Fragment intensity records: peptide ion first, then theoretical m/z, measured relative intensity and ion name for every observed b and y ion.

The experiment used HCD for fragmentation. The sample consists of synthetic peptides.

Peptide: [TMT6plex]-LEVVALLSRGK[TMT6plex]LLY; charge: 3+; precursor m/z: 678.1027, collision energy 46
182.081	4	y1
295.165	3	y2
343.254	47	b1
472.297	97	b2
571.365	100	b3
605.890	4	b9^2+
646.419	4	y9^2+
670.434	81	b4
681.937	5	y10^2+
731.471	6	y11^2+
741.471	95	b5
765.507	4	y4
781.006	5	y12^2+
822.529	20	y5
845.527	5	y13^2+
854.555	30	b6
967.639	6	b7
1065.662	3	y7
1178.746	4	y8
1291.830	4	y9
1362.867	8	y10
1461.935	6	y11

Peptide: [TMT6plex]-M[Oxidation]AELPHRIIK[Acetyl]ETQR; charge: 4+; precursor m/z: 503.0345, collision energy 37
175.119	12	y1
303.178	2	y2
360.866	1	b7^3+
377.206	9	b1
404.225	9	y3
408.239	4	y9^3+
440.590	16	y10^3+
448.243	20	b2
478.284	2	y11^3+
533.268	10	y4
540.795	2	b7^2+
543.325	12	y8^2+
577.285	30	b3
611.854	38	y9^2+
653.879	1	b9^2+
660.381	100	y10^2+
690.369	6	b4
703.373	7	y5
716.923	6	y11^2+
816.457	2	y6
816.963	1	y13^2+
929.541	4	y7

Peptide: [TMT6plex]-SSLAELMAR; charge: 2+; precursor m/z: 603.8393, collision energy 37
175.119	59	y1
246.156	6	y2
317.202	14	b1
377.197	5	y3
404.234	13	b2
490.281	33	y4
517.318	21	b3
588.355	29	b4
619.323	5	y5
690.360	12	y6
717.398	100	b5
803.444	9	y7
830.482	58	b6
890.476	20	y8
961.523	20	b7
1032.560	15	b8

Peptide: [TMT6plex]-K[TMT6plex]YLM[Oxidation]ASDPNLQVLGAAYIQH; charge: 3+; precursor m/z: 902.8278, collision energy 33
156.077	95	y1
284.135	25	y2
294.218	3	b1^2+
375.749	5	b2^2+
380.193	2	y7^2+
397.219	22	y3
432.291	12	b3^2+
505.809	9	b4^2+
541.328	7	b5^2+
560.283	13	y4
584.844	8	b6^2+
587.428	8	b1
631.320	9	y5
642.357	100	b7^2+
690.883	4	b8^2+
702.357	4	y6
712.388	2	y13^2+
747.905	45	b9^2+
750.491	4	b2
759.378	16	y7
804.447	28	b10^2+
863.576	4	b3
868.476	41	b11^2+
872.462	13	y8
918.010	20	b12^2+
971.531	8	y9
974.553	7	b13^2+
1003.063	6	b14^2+
1010.611	2	b4
1038.582	6	b15^2+
1074.100	5	b16^2+
1081.648	2	b5
1099.589	3	y10
1155.632	1	b17^2+
1168.680	2	b6
1212.674	2	y11
1283.707	11	b7
1423.769	2	y13

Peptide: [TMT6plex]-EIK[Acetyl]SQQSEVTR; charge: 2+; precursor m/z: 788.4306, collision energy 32
175.119	52	y1
276.167	13	y2
359.213	100	b1
375.235	32	y3
429.250	3	b5^2+
472.297	37	b2
493.279	8	b6^2+
504.278	5	y4
536.795	4	b7^2+
591.310	6	y5
642.402	31	b3
719.368	6	y6
729.434	10	b4
847.427	4	y7
857.493	8	b5
934.459	11	y8
985.552	4	b6
1104.564	6	y9
1201.626	3	b8
1217.648	4	y10

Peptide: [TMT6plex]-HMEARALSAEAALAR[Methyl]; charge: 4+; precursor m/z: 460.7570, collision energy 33
184.118	2	b1^2+
187.132	4	y3^2+
189.135	18	y1
222.650	2	y4^2+
258.169	1	y5^2+
260.172	39	y2
367.229	9	b1
373.256	55	y3
375.873	5	b8^3+
399.552	4	b9^3+
427.729	2	b5^2+
442.566	3	b10^3+
444.293	47	y4
463.247	1	b6^2+
515.330	37	y5
519.789	7	b7^2+
563.305	46	b8^2+
598.824	64	b9^2+
607.354	4	y12^2+
627.312	3	b3
644.373	6	y6
663.345	100	b10^2+
671.875	2	y13^2+
698.864	31	b11^2+
734.382	10	b12^2+